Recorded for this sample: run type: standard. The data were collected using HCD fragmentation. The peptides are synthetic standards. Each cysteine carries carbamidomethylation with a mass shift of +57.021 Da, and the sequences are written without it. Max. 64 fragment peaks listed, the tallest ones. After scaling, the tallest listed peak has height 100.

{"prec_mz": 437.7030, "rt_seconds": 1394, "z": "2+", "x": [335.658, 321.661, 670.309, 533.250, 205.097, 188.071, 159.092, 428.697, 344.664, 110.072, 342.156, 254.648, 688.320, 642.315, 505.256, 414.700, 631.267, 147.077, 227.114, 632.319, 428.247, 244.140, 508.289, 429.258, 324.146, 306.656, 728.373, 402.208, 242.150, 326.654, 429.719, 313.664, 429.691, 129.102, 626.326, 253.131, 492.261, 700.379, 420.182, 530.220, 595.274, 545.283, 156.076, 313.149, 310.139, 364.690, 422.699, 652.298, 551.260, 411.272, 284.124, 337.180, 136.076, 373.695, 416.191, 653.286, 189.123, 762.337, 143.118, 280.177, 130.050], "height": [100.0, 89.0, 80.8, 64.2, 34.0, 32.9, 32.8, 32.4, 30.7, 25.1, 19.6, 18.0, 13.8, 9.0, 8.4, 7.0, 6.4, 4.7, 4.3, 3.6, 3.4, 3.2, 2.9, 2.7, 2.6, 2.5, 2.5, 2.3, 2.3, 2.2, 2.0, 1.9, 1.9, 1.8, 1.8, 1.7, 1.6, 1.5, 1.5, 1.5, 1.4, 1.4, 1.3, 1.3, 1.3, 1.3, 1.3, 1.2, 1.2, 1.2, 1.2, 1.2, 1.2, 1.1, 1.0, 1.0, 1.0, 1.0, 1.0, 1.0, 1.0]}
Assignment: SRTGMHW
Assignment confidence: confident
Modified residues: none
Formula: C37H55N13O10S
Theoretical neutral mass: 873.3916 Da
Mass error: -0.1 ppm
Intensity explained: 63%
Cleavages seen: 5 of 6
Labelled peaks: {"205.097": "y1", "342.156": "y2", "530.220": "y4", "631.267": "y5", "244.140": "b2", "402.208": "b4", "533.250": "b5", "670.309": "b6", "335.658": "b6++", "324.146": "y2-H2O", "227.114": "b2-NH3", "652.298": "b6-H2O", "653.286": "b6-NH3", "326.654": "b6-H2O++", "505.256": "a5", "642.315": "a6", "428.697": "p-H2O++", "110.072": "Imm-H", "159.092": "Imm-W"}